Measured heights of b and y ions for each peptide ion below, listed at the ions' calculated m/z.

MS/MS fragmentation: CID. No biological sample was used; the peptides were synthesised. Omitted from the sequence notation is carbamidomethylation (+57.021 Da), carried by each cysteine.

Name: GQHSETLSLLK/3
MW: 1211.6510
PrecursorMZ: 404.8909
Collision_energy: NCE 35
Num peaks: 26
147.113 8 y1
186.087 3 b2
187.144 7 y3^2
205.593 3 b4^2
230.660 8 y4^2
260.197 10 y2
270.114 9 b5^2
287.202 12 y5^2
320.638 18 b6^2
323.146 6 b3
337.726 12 y6^2
373.281 28 y3
377.180 59 b7^2
410.178 2 b4
420.696 5 b8^2
445.763 6 y8^2
460.313 100 y4
477.238 17 b9^2
514.293 20 y9^2
533.780 9 b10^2
539.221 16 b5
573.397 21 y5
578.322 5 y10^2
640.269 11 b6
674.445 10 y6
753.353 4 b7

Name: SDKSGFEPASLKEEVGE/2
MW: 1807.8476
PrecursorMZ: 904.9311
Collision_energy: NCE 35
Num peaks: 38
304.150 2 y3
331.161 3 b3
418.193 5 b4
424.693 3 b8^2
433.193 3 y4
460.211 2 b9^2
475.215 3 b5
503.727 2 b10^2
529.772 2 y10^2
560.269 1 b11^2
562.235 3 y5
594.293 3 y11^2
622.283 15 b6
624.317 4 b12^2
688.838 6 b13^2
690.330 25 y6
696.338 3 y13^2
739.854 8 y14^2
751.326 64 b7
753.360 35 b14^2
803.415 81 y7
803.902 96 y15^2
831.404 72 b16^2
848.378 12 b8
861.415 11 y16^2
890.447 13 y8
919.416 11 b9
961.484 9 y9
1006.448 12 b10
1058.536 100 y10
1119.532 22 b11
1187.579 18 y11
1247.627 13 b12
1334.647 6 y12
1376.669 5 b13
1391.669 12 y13
1478.701 16 y14
1505.712 4 b14

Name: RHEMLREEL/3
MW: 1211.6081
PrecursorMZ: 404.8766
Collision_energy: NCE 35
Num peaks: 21
132.102 9 y1
147.587 7 b2^2
212.109 16 b3^2
261.145 3 y2
277.629 16 b4^2
294.167 23 b2
330.190 3 y5^2
334.171 5 b5^2
390.187 32 y3
395.710 13 y6^2
412.221 5 b6^2
423.210 21 b3
460.231 3 y7^2
476.743 15 b7^2
528.761 5 y8^2
541.264 100 b8^2
546.288 15 y4
554.250 8 b4
659.372 27 y5
790.413 7 y6
919.455 1 y7

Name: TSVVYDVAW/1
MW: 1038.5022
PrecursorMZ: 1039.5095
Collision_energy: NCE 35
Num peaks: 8
387.224 5 b4
550.287 7 b5
653.293 12 y5
665.314 19 b6
752.361 7 y6
764.383 54 b7
835.420 100 b8
851.430 3 y7

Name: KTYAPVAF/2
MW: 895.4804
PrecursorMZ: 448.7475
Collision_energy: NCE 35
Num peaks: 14
166.086 44 y1
230.150 1 b2
237.123 30 y2
330.689 1 b6^2
336.192 1 y3
366.208 19 b7^2
393.213 6 b3
433.245 23 y4
464.250 20 b4
504.282 6 y5
561.303 1 b5
660.372 53 b6
667.345 1 y6
731.409 100 b7

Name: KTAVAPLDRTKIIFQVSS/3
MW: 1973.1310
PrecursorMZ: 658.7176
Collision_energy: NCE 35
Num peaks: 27
230.150 1 b2
292.150 1 y3
400.255 2 b4
420.209 1 y4
471.293 3 b5
511.798 1 y9^2
527.306 4 b10^2
567.277 5 y5
568.345 2 b6
589.848 15 y10^2
591.354 6 b11^2
647.362 32 y11^2
647.896 12 b12^2
680.361 1 y6
703.904 3 y12^2
704.438 13 b13^2
752.430 10 y13^2
777.972 8 b14^2
787.949 12 y14^2
793.445 1 y7
796.456 4 b8
837.483 9 y15^2
842.001 30 b15^2
873.001 36 y16^2
891.535 24 b16^2
923.525 100 y17^2
935.051 4 b17^2

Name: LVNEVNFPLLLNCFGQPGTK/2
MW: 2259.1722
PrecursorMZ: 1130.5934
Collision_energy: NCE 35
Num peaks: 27
402.235 21 y4
456.245 4 b4
555.314 5 b5
587.315 6 y6
669.357 4 b6
734.383 4 y7
796.419 2 y14^2
816.425 20 b7
894.414 10 y8
913.478 1 b8
1008.457 36 y9
1024.517 8 y18^2
1026.562 6 b9
1121.541 19 y10
1139.646 3 b10
1234.625 17 y11
1252.730 13 b11
1347.709 3 y12
1366.773 3 b12
1444.762 100 y13
1526.804 2 b13
1591.830 19 y14
1673.872 3 b14
1705.873 22 y15
1730.893 1 b15
1804.941 3 y16
1858.952 16 b16

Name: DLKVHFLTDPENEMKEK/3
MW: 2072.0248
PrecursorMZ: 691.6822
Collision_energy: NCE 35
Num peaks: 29
357.213 1 b3
370.708 1 b6^2
404.250 1 y3
454.213 1 y7^2
456.282 2 b4
477.774 2 b8^2
502.740 24 y8^2
535.291 8 y4
560.253 2 y9^2
583.814 4 b10^2
593.341 100 b5
610.777 3 y10^2
648.335 2 b11^2
664.333 3 y5
667.319 3 y11^2
740.409 4 b6
778.376 5 y6
809.383 10 y13^2
853.493 2 b7
858.917 10 y14^2
899.446 2 b15^2
907.419 2 y7
922.964 7 y15^2
954.541 4 b8
963.967 2 b16^2
1004.472 10 y8
1069.568 11 b9
1119.499 1 y9
1220.546 2 y10

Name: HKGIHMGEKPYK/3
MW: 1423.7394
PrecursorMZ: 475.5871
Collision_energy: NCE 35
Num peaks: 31
147.113 6 y1
155.592 2 y2^2
266.161 17 b2
268.166 2 y4^2
287.166 58 b5^2
310.176 3 y2
323.183 4 b3
332.687 4 y5^2
352.687 68 b6^2
361.198 47 y6^2
381.197 6 b7^2
407.229 13 y3
426.718 42 y7^2
436.267 23 b4
445.719 31 b8^2
495.247 9 y8^2
509.766 10 b9^2
535.324 13 y4
551.789 8 y9^2
558.293 11 b10^2
573.326 31 b5
580.300 100 y10^2
639.824 54 b11^2
644.348 46 y11^2
664.366 9 y5
704.366 14 b6
721.388 35 y6
852.428 22 y7
890.430 3 b8
1018.525 3 b9
1159.593 1 y10